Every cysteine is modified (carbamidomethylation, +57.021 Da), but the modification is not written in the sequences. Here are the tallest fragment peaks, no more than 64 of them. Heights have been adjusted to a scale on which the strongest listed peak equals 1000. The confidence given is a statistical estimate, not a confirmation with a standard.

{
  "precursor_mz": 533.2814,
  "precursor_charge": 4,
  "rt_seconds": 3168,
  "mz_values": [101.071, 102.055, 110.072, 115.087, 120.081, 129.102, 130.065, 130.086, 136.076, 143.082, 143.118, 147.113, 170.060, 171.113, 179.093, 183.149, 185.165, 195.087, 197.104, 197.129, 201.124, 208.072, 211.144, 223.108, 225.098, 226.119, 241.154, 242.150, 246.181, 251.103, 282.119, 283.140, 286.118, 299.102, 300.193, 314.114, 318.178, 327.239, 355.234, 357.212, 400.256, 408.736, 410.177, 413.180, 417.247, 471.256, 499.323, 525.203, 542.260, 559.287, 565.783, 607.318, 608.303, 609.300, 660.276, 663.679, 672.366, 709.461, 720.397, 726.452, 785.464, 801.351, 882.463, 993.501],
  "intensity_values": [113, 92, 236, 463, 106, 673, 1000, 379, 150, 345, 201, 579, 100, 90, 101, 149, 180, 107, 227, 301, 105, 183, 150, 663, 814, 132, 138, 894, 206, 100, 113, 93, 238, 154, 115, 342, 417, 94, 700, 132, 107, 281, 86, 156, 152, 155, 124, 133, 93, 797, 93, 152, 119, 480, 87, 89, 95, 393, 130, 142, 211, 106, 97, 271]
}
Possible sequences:
* PAFEKVLQSHGQDYLVGNK, highly likely
Modifications: none | Cleavages seen: 8 of 18 | Source protein: Glutathione S-transferase A3 (GSTA3, Q16772) | Location: 134-152
Matched peaks: [(101.071, "immonium Q"), (102.055, "immonium E"), (110.072, "immonium H"), (120.081, "immonium F"), (129.102, "y1-H2O+"), (130.086, "y1-NH3+"), (136.076, "immonium Y"), (147.113, "y1+"), (318.178, "y3+"), (417.247, "y4+"), (565.783, "y10++"), (609.300, "y11++"), (672.366, "b6+"), (785.464, "b7+"), (993.501, "y9+")]

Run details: Sample species: Homo sapiens. Experimental condition: method: Q Exactive, LC-MS/MS. Dissociation method: HCD.